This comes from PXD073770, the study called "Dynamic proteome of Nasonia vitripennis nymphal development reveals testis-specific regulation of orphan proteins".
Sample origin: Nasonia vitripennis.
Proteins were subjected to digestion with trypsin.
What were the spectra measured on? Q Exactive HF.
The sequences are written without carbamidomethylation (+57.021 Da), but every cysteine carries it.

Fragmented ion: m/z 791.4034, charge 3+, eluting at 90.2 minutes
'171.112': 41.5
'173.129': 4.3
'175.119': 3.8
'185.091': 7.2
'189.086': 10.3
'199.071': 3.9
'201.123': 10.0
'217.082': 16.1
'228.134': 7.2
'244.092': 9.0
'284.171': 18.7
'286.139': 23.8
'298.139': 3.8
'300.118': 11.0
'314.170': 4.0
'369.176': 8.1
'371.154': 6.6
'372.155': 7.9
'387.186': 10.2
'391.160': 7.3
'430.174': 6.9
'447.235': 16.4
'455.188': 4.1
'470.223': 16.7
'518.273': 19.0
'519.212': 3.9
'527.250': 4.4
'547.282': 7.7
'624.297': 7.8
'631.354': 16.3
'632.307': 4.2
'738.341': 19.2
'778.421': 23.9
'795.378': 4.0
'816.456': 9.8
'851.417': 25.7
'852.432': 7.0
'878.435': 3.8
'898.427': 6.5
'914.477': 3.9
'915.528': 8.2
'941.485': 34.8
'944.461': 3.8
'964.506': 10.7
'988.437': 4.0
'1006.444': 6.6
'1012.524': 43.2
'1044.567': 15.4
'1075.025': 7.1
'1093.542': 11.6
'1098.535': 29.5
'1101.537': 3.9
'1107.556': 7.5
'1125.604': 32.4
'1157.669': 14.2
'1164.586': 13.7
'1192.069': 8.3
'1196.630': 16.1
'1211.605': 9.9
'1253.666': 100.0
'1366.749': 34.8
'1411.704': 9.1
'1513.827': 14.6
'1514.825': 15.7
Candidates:
  AVDTTGAGDAFIGALAYFLAYHK (secure, 99%)
PTMs: none; Formula: C111H162N26O32; Mass error: +1.5 ppm; Backbone bonds with an ion: 15 of 22; Protein: Ribokinase (100115590, A0A7M7LIW0); Residues: 247-269; Species: Nasonia vitripennis; Precursor neutral mass: 2371.188 Da; Order not shown by the fragments: A1-V2, T5-G6, A7-A10, G13-A14, H22-K23
Fragment assignments: b2+ = 171.11 | int(DT-CO) = 189.09 | int(DT-H2O) = 199.07 | int(DT) = 217.08 | int(AGD) = 244.09 | y2+ = 284.17 | b3+ = 286.14 | b4-H2O+ = 369.18 | b4+ = 387.19 | int(GDAF) = 391.16 | y3+ = 447.24 | b5-H2O+ = 470.22 | y4+ = 518.27 | b6-H2O+ = 527.25 | y5+ = 631.35 | y6+ = 778.42 | y17++ = 914.48 | y7+ = 941.49 | b11-H2O+ = 988.44 | b11+ = 1006.44 | y8+ = 1012.52 | y21++ = 1101.54 | y9+ = 1125.60 | y11+ = 1253.67 | y12+ = 1366.75 | y13+ = 1513.83 | y13+ isotope = 1514.83